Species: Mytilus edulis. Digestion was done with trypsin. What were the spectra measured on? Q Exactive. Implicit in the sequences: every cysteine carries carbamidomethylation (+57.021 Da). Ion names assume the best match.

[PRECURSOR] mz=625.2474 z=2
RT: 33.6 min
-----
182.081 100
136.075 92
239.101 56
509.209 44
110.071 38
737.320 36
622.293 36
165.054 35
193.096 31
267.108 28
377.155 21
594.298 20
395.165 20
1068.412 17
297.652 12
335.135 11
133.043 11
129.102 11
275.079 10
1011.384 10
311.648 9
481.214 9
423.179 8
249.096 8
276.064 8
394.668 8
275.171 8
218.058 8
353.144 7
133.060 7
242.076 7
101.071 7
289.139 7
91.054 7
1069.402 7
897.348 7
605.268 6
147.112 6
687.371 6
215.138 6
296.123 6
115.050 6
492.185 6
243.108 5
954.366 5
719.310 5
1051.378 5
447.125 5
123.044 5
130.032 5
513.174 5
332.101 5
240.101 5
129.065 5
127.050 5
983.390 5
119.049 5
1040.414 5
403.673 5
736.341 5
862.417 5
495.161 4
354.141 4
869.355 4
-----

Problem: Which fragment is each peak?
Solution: 182.081: y1 +Y | 239.101: y2 +G | 296.123: y3 +G | 353.144: y4 +G | 513.174: y5 +C | 983.390: y9 | 267.108: b2 +HE | 395.165: b3 +Q | 509.209: b4 +N | 622.293: b5 +I | 311.648: b5 2+ | 737.320: b6 +D | 897.348: b7 +C | 954.366: b8 +G | 1011.384: b9 +G | 1068.412: b10 +G | 335.135: y4-H2O | 249.096: b2-H2O | 377.155: b3-H2O | 492.185: b4-NH3 | 605.268: b5-NH3 | 719.310: b6-H2O | 1051.378: b10-NH3 | 481.214: a4 | 594.298: a5 | 869.355: a7 | 1040.414: a10 | 115.050: int. GG | 218.058: int. CG | 243.108: int. QN | 275.079: int. CGG | 276.064: int. DC | 332.101: int. CGGG | 101.071: Imm-Q | 110.071: Imm-H | 133.043: Imm-C(cam) | 136.075: Imm-Y

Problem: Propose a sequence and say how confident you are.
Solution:
1. HEQNIDCGGGY [very high]

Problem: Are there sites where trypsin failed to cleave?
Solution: Count: 0.